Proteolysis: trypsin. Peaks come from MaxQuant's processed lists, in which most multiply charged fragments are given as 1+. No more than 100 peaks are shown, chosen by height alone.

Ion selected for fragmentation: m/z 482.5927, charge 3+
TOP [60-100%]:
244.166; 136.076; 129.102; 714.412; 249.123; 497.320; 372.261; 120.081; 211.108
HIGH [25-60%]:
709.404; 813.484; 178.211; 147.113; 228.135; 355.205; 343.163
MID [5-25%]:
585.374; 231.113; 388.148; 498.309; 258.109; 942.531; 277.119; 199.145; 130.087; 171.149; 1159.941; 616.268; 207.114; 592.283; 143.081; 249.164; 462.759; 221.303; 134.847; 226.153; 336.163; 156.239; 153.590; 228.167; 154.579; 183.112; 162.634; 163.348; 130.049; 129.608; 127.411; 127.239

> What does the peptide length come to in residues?
Number of residues: 12.

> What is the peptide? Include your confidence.
VQEFEVENVKPK
Match confidence: secure, 99%
Alternative assignments: none

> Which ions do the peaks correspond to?
mz,ion
147.11,y1
244.17,y2
372.26,y3
585.37,y5
714.41,y6
813.48,y7
942.53,y8
228.14,b2
129.10,y1-H2O
130.09,y1-NH3
226.15,y2-H2O
462.76,y8-H2O++
211.11,b2-NH3
616.27,b5-NH3
249.12,int(EF-CO)
258.11,int(QE)
277.12,int(EF)
343.16,int(VEN)
120.08,imm(F)

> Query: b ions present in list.
b2.

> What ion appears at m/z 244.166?
Peak m/z 244.166 -> y2: the last 2 residues (PK), charge 1+.